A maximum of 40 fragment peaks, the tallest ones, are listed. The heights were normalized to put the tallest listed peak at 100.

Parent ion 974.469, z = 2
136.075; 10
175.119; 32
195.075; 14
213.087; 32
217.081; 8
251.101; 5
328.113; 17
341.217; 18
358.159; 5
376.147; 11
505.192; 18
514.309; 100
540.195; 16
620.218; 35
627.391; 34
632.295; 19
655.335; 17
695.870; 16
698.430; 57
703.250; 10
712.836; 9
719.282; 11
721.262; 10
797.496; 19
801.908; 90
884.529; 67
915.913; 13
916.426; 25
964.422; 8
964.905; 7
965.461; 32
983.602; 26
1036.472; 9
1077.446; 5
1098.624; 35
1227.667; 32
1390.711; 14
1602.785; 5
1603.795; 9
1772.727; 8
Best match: ETDPDYEDVSVALPNKR
Estimated probability: 99%
Calculated mass: 1946.9222 Da; Matched intensity: 79%; Taxon: Homo sapiens; Precursor neutral mass: 1946.923 Da; Residues whose order the peaks leave open: E1-D3, P4-D5, P14-K16
Matched peaks:
imm(Y): 136.075
y1: 175.119
b2-H2O: 213.087
int. TD: 217.081
b3-H2O: 328.113
int. PDY: 376.147
int. PDYE: 505.192
y4: 514.309
b5-H2O: 540.195
int. PDYED: 620.218
y5: 627.391
y12++: 695.870
y6: 698.430
b6-H2O: 703.250
int. PDYEDV: 719.282
b6: 721.262
y7: 797.496
y14++: 801.908
y8: 884.529
prec-H2O++: 965.461
y9: 983.602
y10: 1098.624
y11: 1227.667

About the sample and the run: Biological source: Homo sapiens. Digestion of the proteins employed trypsin. MS/MS fragmentation: HCD.